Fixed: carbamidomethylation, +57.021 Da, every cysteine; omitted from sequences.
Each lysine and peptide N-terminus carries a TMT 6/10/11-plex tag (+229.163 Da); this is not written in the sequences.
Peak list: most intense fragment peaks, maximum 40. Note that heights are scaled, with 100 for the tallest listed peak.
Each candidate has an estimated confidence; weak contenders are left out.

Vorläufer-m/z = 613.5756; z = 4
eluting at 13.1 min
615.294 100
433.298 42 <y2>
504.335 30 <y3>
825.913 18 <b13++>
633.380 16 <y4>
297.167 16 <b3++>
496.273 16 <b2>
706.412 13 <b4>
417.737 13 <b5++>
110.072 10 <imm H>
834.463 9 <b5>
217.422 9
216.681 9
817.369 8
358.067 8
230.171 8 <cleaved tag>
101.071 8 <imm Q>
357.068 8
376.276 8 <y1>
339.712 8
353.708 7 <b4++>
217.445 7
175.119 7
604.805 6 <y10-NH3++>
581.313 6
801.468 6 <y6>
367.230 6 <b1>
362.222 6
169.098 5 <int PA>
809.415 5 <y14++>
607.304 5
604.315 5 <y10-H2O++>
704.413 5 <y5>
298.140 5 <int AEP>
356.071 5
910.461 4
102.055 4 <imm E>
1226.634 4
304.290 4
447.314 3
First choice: HEPLQPSAHHSAEPAEAGK (confidence 0.99)
Modified residues: only the fixed ones
Formula: C101[13C]8H169N29[15N]2O33
Monoisotopic mass: 2450.2708 Da
Mass error: +1.0 ppm
Matched intensity: 57%
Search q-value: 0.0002
From protein: Methyl-CpG-binding protein 2 (Mecp2, Q00566)
Species: Rattus norvegicus
Observed mass: 2450.273 Da
Order not shown by the fragments: P6-E13

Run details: Material from Rattus norvegicus was analysed. Experimental condition: material: adenohypophysis; multiplexed conditions: negative control and GnRH (gonadorelin) treated. Enzymatic digestion was performed using trypsin. Recorded with HCD fragmentation (instrument: Q Exactive HF).